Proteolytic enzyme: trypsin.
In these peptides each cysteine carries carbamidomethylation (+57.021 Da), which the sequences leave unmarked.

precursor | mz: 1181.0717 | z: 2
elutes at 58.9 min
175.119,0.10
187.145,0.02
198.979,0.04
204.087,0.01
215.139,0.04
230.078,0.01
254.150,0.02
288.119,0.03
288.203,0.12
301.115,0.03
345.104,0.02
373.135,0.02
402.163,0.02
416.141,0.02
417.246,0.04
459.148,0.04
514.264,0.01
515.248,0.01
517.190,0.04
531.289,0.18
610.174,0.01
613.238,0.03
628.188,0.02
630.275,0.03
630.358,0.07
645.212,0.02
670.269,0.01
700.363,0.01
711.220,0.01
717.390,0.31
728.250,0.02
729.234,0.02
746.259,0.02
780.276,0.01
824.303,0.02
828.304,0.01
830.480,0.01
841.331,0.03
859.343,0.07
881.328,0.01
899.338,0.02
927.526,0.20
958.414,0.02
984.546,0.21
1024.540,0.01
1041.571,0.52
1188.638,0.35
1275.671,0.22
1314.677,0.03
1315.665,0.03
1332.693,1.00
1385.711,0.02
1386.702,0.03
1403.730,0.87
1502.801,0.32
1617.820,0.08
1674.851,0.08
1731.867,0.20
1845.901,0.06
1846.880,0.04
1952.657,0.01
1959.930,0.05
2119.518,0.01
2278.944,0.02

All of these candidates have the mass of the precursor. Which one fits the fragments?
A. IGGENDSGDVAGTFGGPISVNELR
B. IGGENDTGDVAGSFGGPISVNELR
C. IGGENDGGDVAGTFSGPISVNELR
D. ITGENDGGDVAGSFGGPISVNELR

ITGENDGGDVAGSFGGPISVNELR (D). For the b and y ions, the match counts are 11 for A, 19 for B, 9 for C and 24 for D.

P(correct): 99%
Peak assignments:
y13: 1332.693
y14: 1403.730
y10: 1041.571
y11: 1188.638
y15: 1502.801
y6: 717.390
y12: 1275.671
y9: 984.546
y8: 927.526
y18: 1731.867
y4: 531.289
y2: 288.203
y1: 175.119
y16: 1617.820
y17: 1674.851
y5: 630.358
b9: 859.343
y19: 1846.880
b2: 215.139
y3: 417.246
b6: 630.275
int. GEN: 301.115
b9-18: 841.331
y13-17: 1315.665
y13-18: 1314.677
int. TGE: 288.119
y14-17: 1386.702
int. DGGD: 345.104
int. GEND: 416.141
b3-18: 254.150
y14-18: 1385.711
int. TGEN: 402.163
a2: 187.145
b10: 958.414
y10-17: 1024.540
y7: 830.480
int. ND: 230.078
y4-17: 514.264
b7-17: 670.269
y6-17: 700.363
b5: 515.248